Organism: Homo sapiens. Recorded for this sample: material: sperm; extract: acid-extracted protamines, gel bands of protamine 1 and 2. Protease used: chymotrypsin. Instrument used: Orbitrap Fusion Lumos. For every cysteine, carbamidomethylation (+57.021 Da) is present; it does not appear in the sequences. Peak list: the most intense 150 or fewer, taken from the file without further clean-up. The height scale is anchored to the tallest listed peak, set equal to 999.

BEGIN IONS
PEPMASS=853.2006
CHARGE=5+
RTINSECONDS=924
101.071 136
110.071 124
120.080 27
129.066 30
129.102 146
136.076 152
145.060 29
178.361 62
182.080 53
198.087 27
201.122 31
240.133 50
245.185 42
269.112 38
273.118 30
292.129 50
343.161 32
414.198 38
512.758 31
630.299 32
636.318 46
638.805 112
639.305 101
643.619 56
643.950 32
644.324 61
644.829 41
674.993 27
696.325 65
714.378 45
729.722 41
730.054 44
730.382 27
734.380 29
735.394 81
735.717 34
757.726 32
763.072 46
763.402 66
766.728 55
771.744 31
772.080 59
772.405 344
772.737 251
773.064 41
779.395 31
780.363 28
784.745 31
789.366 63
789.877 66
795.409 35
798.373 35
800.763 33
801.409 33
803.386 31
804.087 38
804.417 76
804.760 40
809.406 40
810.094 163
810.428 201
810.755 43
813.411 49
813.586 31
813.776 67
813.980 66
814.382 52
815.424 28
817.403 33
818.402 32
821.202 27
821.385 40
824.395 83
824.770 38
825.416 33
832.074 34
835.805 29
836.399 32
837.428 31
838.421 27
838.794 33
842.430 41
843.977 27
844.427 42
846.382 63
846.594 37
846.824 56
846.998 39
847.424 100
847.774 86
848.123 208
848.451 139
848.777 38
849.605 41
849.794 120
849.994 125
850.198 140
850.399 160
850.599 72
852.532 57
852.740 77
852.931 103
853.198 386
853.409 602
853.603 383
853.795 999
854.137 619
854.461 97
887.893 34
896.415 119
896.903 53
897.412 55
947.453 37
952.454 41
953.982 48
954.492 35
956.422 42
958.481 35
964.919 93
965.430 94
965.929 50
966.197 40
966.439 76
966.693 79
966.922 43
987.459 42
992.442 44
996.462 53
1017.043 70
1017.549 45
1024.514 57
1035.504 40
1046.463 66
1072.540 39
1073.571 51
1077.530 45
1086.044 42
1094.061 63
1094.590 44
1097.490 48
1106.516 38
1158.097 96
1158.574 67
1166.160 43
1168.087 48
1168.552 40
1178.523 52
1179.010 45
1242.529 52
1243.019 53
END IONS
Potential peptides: {"SGQKGKQQTESKGSFSIQYTYHVDAN[+0.9840]DHDQSRKSQQY": "80%"}
Observed mass: 4260.967 Da
Fragment annotation: 101.071 -> Q immonium; 110.071 -> H immonium; 120.080 -> F immonium; 136.076 -> Y immonium; 145.060 -> b2; 182.080 -> y1; 273.118 -> b3; 292.129 -> y2-H2O; 512.758 -> y8 2+; 630.299 -> y10-NH3 2+; 636.318 -> b18 3+; 638.805 -> y10 2+; 639.305 -> y10 2+ isotope; 643.619 -> y16 3+; 643.950 -> y16 3+ isotope; 644.324 -> b12 2+; 644.829 -> b12 2+ isotope; 696.325 -> y11 2+; 714.378 -> b7; 789.366 -> y13 2+; 824.395 -> b22 3+; 825.416 -> b8-NH3; 842.430 -> b8; 849.605 -> parent-H2O 5+; 849.794 -> parent-NH3 5+; 849.994 -> parent-NH3 5+ isotope; 850.198 -> parent-NH3 5+ 2nd isotope; 850.399 -> parent-NH3 5+ 3rd isotope; 853.198 -> parent 5+; 887.893 -> y15-NH3 2+; 896.415 -> y15 2+; 953.982 -> b18 2+; 954.492 -> b18 2+ isotope; 956.422 -> y16-NH3 2+; 964.919 -> y16 2+; 992.442 -> y25 3+; 1024.514 -> y8; 1035.504 -> b19 2+; 1046.463 -> y17 2+; 1072.540 -> b10; 1077.530 -> b20-NH3 2+; 1086.044 -> b20 2+; 1158.574 -> b21-H2O 2+; 1178.523 -> y19 2+; 1242.529 -> y20 2+